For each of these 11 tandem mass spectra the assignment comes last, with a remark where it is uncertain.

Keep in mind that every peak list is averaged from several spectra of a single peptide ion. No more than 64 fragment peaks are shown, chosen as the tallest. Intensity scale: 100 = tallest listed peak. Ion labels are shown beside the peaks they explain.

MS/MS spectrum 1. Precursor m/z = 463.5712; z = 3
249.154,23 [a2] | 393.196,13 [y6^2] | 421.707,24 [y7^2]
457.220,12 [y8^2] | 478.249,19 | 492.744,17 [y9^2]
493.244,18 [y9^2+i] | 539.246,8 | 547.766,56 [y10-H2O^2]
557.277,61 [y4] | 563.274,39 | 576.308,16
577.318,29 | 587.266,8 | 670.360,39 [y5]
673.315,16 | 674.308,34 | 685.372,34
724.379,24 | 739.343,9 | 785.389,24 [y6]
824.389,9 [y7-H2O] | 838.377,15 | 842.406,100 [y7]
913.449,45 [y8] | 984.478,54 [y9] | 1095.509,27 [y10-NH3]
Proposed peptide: LYQAAGDLC[+57.0215]LHK
Estimated confidence: very high
PTMs: carbamidomethylation on C9
Matched intensity: 67%

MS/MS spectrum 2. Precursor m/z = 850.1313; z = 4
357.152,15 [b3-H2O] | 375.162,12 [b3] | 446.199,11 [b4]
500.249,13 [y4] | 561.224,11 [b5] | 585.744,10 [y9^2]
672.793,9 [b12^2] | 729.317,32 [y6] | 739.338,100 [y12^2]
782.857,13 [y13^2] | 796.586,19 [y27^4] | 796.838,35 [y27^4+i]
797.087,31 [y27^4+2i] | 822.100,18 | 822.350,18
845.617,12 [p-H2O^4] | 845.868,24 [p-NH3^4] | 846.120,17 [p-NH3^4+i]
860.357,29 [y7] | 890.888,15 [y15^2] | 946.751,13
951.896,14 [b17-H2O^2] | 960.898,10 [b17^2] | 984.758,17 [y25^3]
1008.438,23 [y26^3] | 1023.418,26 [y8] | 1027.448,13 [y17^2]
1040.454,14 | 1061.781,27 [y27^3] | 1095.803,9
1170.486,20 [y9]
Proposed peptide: LTC[+57.0215]ADSNQFHAVC[+57.0215]LDTSPPIFYMNDTSHR
Estimated confidence: high
PTMs: carbamidomethylation on C3 and carbamidomethylation on C13
Matched intensity: 89%

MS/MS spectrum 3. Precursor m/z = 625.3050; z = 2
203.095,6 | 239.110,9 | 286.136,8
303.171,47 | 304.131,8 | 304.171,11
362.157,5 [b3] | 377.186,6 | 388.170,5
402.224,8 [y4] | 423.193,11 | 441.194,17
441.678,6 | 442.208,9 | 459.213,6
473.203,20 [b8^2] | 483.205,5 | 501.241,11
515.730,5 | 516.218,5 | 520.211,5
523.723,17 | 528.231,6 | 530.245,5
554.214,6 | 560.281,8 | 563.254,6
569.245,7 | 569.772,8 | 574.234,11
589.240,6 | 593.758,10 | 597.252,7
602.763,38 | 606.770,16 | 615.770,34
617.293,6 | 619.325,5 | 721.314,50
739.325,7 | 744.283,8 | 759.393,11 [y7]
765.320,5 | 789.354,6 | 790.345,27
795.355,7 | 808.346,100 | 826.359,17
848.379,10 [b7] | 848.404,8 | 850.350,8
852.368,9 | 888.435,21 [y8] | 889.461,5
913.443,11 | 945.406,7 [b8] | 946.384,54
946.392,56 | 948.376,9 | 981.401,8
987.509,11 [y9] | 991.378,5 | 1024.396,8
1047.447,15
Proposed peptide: MMVESNRPASK
Estimated confidence: high
PTMs: none
Matched intensity: 10%

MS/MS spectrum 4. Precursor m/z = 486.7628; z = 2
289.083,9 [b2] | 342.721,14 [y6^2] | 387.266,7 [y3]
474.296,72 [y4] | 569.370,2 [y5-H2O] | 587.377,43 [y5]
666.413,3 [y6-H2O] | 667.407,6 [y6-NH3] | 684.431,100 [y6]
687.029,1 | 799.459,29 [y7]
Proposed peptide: [+42.0106]-MDPLSVLR
Estimated confidence: very high
PTMs: acetylation on the N-terminus
Matched intensity: 99%

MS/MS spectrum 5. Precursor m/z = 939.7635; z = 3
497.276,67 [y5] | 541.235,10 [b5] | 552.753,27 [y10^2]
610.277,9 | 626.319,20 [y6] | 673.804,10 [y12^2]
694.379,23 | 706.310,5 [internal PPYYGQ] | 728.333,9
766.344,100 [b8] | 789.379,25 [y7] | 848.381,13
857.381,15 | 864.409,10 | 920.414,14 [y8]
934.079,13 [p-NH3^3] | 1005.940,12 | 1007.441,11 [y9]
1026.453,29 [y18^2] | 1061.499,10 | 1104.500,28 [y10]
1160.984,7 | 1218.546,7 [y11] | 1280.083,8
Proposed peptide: MQPPSGPAPPYYGQQNPSMYEPPAGR
Estimated confidence: high
PTMs: none
Matched intensity: 76%

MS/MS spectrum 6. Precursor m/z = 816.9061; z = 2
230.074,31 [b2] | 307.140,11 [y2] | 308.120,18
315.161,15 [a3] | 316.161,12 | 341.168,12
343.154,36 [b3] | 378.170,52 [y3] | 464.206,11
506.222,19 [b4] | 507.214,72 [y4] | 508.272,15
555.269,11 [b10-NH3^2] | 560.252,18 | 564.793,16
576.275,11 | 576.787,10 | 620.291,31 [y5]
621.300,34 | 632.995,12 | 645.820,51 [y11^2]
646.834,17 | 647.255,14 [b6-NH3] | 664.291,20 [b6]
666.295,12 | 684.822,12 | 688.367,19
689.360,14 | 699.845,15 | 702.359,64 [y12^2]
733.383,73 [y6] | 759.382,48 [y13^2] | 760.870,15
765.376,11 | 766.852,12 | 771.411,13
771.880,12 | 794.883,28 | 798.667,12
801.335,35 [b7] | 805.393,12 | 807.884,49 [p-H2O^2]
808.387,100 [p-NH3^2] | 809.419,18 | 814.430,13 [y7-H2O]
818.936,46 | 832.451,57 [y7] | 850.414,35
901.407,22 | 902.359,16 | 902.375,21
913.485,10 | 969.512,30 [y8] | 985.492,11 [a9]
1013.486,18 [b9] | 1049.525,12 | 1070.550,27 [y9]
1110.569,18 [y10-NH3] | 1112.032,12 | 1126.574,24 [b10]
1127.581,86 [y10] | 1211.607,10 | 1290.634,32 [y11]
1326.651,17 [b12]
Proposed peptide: N[+0.9840]NIYGTHVLLEAC[+57.0215]K
Estimated confidence: moderate
Also possible: NN[+0.9840]IYGTHVLLEAC[+57.0215]K (very low)
Localization is not certain.

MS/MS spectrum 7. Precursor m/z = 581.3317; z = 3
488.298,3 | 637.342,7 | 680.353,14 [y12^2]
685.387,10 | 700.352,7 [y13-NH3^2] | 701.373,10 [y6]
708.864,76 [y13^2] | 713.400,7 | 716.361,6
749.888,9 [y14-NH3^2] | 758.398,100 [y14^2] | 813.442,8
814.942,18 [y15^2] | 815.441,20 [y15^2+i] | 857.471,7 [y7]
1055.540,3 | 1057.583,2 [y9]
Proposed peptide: LLVGSSQSLRPLESQK
Estimated confidence: high
PTMs: none
Matched intensity: 86%

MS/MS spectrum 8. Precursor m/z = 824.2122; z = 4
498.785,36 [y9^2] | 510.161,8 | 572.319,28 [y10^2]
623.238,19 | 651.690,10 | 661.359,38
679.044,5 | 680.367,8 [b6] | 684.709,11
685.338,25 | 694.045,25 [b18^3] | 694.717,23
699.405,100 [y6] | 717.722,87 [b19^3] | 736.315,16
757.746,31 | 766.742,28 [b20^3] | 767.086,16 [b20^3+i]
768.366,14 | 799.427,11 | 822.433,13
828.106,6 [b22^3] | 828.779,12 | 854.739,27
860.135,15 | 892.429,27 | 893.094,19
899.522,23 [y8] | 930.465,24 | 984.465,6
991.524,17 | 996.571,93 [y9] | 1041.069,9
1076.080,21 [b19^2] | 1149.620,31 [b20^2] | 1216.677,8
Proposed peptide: LRPSPELLIQPHPHHDLVAFPSLPQLVSR
Estimated confidence: high
PTMs: none
Matched intensity: 57%

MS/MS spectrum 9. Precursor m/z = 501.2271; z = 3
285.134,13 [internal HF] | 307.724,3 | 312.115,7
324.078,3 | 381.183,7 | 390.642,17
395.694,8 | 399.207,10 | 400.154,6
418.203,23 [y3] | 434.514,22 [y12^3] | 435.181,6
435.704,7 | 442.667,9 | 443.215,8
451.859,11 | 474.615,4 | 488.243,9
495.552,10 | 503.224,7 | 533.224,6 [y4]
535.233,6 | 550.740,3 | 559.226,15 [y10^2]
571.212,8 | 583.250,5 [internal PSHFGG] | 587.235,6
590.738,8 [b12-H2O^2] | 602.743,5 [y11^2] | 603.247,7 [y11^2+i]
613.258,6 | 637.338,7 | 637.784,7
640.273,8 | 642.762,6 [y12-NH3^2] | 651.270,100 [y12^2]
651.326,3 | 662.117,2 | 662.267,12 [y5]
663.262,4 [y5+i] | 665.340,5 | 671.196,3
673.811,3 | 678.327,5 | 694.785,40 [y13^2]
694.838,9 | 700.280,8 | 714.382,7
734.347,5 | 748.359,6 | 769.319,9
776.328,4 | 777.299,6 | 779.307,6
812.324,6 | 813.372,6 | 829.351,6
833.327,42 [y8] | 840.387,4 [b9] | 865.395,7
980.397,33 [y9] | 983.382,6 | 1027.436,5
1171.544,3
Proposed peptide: LSPSHFGGGEDNER
Estimated confidence: very high
PTMs: none
Matched intensity: 53%

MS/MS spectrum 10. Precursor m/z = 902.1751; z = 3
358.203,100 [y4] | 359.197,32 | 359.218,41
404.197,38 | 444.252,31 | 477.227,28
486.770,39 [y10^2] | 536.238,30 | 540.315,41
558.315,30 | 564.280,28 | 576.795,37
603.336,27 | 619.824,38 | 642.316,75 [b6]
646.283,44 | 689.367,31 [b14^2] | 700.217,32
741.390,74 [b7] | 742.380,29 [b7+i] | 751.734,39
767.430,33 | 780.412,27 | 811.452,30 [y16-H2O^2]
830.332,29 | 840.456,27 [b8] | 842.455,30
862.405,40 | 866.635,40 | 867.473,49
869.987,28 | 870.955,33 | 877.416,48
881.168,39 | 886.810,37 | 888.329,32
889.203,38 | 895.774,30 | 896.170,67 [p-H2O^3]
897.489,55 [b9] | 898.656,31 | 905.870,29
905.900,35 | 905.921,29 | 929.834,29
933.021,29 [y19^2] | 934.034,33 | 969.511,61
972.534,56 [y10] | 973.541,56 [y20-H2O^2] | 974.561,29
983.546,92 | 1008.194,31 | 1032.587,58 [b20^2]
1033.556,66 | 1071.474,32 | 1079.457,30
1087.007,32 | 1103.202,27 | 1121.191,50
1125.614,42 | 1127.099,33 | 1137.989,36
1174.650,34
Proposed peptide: PLGQM[+15.9949]VVVGAPSKPLELPAYAIVPGGK
Estimated confidence: high
PTMs: oxidation on M5
Matched intensity: 28%

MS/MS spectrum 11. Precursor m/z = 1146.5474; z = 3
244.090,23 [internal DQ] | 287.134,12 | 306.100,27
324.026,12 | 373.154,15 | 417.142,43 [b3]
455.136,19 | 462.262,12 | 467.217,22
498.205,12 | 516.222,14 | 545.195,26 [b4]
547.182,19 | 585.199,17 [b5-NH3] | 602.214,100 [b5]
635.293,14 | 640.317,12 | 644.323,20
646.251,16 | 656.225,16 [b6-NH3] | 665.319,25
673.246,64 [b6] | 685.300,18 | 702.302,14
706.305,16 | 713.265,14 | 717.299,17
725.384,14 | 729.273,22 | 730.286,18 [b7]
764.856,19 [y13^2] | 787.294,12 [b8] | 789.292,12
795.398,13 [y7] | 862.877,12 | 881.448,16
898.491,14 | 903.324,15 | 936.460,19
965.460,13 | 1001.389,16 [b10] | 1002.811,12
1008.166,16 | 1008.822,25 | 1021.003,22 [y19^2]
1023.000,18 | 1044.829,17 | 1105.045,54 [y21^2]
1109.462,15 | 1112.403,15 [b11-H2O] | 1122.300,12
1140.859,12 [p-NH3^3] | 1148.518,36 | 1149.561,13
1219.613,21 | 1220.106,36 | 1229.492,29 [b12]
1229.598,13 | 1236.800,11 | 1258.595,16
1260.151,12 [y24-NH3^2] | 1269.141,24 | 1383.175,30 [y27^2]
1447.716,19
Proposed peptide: [+42.0106]-MDQQGAGGDVEVPAGLGLTAAEYEQLRPTVDAH
Estimated confidence: high
PTMs: acetylation on the N-terminus
Matched intensity: 41%

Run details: Sample origin: Zea mays. Fragmentation was done with CID.